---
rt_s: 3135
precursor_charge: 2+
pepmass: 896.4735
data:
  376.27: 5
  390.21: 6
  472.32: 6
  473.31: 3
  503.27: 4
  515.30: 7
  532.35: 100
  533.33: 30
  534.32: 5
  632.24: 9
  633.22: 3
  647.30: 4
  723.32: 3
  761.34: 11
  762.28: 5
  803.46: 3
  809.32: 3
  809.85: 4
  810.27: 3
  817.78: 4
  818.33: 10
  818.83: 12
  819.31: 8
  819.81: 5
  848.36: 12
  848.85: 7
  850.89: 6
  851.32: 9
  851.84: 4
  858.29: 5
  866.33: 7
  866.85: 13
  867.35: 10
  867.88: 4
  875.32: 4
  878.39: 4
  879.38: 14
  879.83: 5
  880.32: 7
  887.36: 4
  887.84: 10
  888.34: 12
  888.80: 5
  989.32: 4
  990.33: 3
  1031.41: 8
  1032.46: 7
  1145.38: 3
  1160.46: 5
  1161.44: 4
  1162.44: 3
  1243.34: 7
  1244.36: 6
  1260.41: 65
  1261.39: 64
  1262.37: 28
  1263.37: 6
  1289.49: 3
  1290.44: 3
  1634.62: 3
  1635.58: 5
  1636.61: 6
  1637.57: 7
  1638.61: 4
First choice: [+229.1629]-C[+57.0215]IEENNGVDK[+229.1629]R
Certainty: confident
Chemical formula: C68[13C]8H128N20[15N]2O25S
Calculated monoisotopic mass: 1790.9351 Da
Cleavages seen: 8 of 10
Measured neutral mass: 1790.932 Da
Residues the ladder does not order: G7-V8, K10-R11
Interpreted peaks: {"532.35": "y2", "1260.41": "b9", "1261.39": "b9 isotope", "533.33": "y2 isotope", "888.34": "prec-NH3^2", "761.34": "b4", "632.24": "b3", "1031.41": "y7", "515.30": "y2-NH3", "1032.46": "y7 isotope", "390.21": "b1", "762.28": "b4 isotope", "1160.46": "y8", "858.29": "b5-NH3", "989.32": "b6", "1161.44": "y8 isotope", "875.32": "b5", "887.36": "prec-H2O^2", "503.27": "b2", "647.30": "y3", "1145.38": "b8", "633.22": "b3 isotope", "803.46": "y5", "990.33": "b6 isotope"}

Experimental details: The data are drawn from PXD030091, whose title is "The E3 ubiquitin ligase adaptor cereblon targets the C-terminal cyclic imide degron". Organisms in this study: Homo sapiens and Bos taurus. Sample conditions: strain: MM.1S; material: cells. Digestion: trypsin. Mass spectrometer: Orbitrap Fusion Lumos. Fragmentation method: CID. Fragment m/z values are accurate only to about 0.5.